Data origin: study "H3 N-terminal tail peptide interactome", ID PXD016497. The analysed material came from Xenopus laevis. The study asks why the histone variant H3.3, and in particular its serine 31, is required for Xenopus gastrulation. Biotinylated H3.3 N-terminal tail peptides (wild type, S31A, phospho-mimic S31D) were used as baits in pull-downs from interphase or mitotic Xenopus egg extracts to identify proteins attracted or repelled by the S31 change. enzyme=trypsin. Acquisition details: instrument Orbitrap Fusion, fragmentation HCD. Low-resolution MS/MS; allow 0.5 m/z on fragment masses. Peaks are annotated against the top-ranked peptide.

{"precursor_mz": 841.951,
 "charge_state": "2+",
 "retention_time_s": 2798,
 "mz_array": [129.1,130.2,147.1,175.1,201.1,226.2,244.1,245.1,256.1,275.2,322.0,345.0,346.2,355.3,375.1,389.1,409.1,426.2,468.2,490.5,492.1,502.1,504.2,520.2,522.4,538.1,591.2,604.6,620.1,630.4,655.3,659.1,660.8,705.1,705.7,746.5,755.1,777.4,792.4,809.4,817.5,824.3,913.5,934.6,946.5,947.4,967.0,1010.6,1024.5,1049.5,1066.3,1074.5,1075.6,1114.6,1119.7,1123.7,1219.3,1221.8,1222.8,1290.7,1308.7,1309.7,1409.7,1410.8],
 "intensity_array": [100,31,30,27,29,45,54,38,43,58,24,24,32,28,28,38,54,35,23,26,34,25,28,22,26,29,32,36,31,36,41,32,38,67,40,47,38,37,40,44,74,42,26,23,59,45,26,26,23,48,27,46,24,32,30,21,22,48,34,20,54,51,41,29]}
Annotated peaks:
129.1: y1-H2O
147.1: y1 or a2
175.1: b2
256.1: b3-H2O
275.2: y2
346.2: y3
375.1: b4
538.1: y10++
591.2: b6-H2O
746.5: y7
755.1: y14++
817.5: y8
946.5: y9
947.4: y9 iso1
1024.5: b10
1074.5: y10
1075.6: y10 iso1
1221.8: y11
1222.8: y11 iso1
1290.7: y12-H2O
1308.7: y12
1309.7: y12 iso1
1409.7: y13
1410.8: y13 iso1
Likeliest peptide: SSVTSFQEASSLLAKK - 99%
Modified residues: none
Chemical formula: C73H123N19O26
Monoisotopic mass: 1681.8887 Da
Intensity explained: 43%
Bonds covered: 11 of 15
Order not shown by the fragments: S11-L13